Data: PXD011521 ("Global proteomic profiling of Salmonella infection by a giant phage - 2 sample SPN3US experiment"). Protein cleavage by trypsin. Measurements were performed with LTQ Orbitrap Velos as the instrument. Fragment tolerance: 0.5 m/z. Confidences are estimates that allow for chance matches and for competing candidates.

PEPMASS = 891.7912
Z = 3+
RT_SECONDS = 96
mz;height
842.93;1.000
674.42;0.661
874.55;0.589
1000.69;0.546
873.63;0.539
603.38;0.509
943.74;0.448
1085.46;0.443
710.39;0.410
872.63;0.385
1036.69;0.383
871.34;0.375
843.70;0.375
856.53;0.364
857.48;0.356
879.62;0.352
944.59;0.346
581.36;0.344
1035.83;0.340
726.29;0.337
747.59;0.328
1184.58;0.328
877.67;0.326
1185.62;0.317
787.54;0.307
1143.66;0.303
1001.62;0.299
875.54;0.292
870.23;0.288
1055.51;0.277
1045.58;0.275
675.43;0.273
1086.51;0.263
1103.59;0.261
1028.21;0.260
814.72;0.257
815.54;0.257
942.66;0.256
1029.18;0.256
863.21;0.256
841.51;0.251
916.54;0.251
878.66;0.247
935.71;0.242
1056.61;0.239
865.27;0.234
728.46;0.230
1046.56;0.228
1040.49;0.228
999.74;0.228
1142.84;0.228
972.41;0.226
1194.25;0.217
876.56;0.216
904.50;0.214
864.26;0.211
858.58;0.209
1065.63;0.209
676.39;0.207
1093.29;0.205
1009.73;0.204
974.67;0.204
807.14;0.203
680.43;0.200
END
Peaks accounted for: 603.38 is y5 | 674.42 is y6 | 675.43 is y6+i | 726.29 is b7 | 787.54 is y7 | 879.62 is b15^2 | 916.54 is y8 | 974.67 is y16^2 | 1000.69 is b17^2 | 1045.58 is y9 | 1046.56 is y9+i
Peptide call: EVLEALANERNP[Oxidation]LYEEIADVTIR [outside chance]
Neutral mass: 2672.352 Da